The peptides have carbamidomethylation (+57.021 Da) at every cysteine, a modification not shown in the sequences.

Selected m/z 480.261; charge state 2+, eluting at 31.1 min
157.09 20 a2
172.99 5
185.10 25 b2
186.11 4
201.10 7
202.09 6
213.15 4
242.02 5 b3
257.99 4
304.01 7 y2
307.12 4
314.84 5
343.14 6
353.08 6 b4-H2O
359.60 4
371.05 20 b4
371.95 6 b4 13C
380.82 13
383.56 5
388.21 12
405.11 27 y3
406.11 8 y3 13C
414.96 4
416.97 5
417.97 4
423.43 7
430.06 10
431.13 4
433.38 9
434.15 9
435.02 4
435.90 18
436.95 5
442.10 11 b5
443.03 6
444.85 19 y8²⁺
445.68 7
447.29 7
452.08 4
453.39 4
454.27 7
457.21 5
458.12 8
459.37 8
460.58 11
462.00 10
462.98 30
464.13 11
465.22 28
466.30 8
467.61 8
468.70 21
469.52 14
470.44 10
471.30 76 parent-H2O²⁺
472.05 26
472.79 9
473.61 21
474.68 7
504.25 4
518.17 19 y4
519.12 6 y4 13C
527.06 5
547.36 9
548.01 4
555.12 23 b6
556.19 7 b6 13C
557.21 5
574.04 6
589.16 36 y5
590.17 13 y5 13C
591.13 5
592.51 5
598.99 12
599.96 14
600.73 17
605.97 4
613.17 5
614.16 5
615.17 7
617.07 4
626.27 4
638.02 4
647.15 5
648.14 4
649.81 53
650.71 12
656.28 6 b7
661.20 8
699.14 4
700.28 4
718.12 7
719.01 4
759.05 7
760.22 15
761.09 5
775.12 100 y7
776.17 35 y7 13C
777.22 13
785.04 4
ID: ALGEALTER (prob. 99%)
Theoretical neutral mass: 958.5084 Da; Matched intensity: 41%; Backbone bonds with an ion: 7 of 8; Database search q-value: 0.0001; Neutral mass: 958.507 Da

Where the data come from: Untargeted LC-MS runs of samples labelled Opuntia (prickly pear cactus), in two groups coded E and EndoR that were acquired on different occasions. Digestion: trypsin. Method used for fragmentation: CID. Fragments were measured at unit resolution, so match them within 0.5 m/z.